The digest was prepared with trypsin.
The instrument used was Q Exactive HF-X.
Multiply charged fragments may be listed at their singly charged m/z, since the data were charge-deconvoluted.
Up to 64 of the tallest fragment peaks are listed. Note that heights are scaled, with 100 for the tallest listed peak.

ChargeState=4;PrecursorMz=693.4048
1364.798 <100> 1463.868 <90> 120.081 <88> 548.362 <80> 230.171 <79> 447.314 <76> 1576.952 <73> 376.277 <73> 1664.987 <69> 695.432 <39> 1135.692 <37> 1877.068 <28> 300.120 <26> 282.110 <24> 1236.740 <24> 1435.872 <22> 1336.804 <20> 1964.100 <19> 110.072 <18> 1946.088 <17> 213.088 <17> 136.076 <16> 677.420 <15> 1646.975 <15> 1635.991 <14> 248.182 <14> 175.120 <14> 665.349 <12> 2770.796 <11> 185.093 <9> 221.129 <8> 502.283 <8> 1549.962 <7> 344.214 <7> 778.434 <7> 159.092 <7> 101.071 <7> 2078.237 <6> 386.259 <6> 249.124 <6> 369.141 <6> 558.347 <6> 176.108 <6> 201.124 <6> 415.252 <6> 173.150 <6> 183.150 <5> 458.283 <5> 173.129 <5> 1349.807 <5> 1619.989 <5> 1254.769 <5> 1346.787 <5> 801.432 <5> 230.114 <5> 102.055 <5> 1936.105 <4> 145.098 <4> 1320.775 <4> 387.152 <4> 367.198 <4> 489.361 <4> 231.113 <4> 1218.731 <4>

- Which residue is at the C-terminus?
  Lysine (K).

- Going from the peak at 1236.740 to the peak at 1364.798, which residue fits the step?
  Spacing 128.058 -> glutamine (Q), residue mass 128.059.

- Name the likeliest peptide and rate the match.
  [+229.1629]-NASYLK[+229.1629]TQVLSPDSLFTAK[+229.1629], 0.99

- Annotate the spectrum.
  imm(Q) 101.071, imm(F) 120.081, imm(Y) 136.076, int(LS-CO) 173.129, int(SP) 185.093, int(LS) 201.124, int(PD) 213.088, int(FT-CO) 221.129, int(TQ) 230.114, intact tag 230.171, int(FT-H2O) 231.113, int(FT) 249.124, int(SPD-H2O) 282.110, int(SPD) 300.120, b1+ 344.214, y1+ 376.277, int(SPDS) 387.152, b2+ 415.252, y2+ 447.314, b3+ 502.283, y3+ 548.362, b4+ 665.349, y4-H2O+ 677.420, y4+ 695.432, b5+ 778.434, b6+ 1135.692, b7-H2O+ 1218.731, b7+ 1236.740, a8+ 1336.804, b8-H2O+ 1346.787, b8+ 1364.798, a9+ 1435.872, b9+ 1463.868, b10+ 1576.952

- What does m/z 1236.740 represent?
  The peak at m/z 1236.740 is assigned to b7+, which represents the first 7 residues (NASYLKT), charge 1+.

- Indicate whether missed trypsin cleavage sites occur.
  Yes, 1: after K6.

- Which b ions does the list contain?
  b1, b2, b3, b4, b5, b6, b7, b8, b9 and b10.

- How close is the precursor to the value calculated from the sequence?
  Against the calculated m/z of 693.4044, the error is +0.6 ppm.